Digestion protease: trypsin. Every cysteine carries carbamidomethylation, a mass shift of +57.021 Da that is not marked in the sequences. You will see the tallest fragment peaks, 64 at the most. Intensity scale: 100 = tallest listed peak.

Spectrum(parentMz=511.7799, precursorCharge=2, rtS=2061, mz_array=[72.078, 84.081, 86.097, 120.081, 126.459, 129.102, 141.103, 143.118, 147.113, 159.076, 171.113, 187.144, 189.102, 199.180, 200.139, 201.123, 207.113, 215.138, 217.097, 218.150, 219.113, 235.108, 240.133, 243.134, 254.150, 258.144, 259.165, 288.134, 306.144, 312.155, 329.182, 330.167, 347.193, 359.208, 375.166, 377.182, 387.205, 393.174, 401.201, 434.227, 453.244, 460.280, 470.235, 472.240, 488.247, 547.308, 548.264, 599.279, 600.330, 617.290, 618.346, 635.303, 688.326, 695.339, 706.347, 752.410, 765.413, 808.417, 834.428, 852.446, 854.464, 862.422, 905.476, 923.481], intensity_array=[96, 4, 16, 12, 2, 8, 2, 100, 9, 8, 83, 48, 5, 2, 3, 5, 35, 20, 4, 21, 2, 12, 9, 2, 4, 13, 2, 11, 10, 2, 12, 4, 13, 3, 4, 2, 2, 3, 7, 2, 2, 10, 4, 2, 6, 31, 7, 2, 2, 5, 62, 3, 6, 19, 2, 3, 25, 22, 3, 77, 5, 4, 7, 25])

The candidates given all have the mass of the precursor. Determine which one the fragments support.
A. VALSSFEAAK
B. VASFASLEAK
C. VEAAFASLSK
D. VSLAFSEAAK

Option B. Count the b and y ions that match: 5 for A, 11 for B, 2 for C and 3 for D.

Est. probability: 99%
Labelled peaks:
147.113	y1
218.150	y2
347.193	y3
460.280	y4
547.308	y5
618.346	y6
765.413	y7
852.446	y8
923.481	y9
171.113	b2
258.144	b3
129.102	y1-H2O
200.139	y2-H2O
201.123	y2-NH3
329.182	y3-H2O
330.167	y3-NH3
600.330	y6-H2O
834.428	y8-H2O
905.476	y9-H2O
453.244	y9-H2O++
240.133	b3-H2O
387.205	b4-H2O
143.118	a2
159.076	internal AS
207.113	internal SF-CO
217.097	internal SF-H2O
219.113	internal FA
235.108	internal SF
243.134	internal LE
288.134	internal ASF-H2O
306.144	internal ASF
377.182	internal ASFA
393.174	internal SFAS
401.201	internal ASLE
84.081	immonium K-NH3
86.097	immonium L/I
120.081	immonium F
Looks chimeric with: TLIFNDTAK [z=2] - b2 215.138, y4 434.227, y5 548.264, y6 695.339, y7 808.417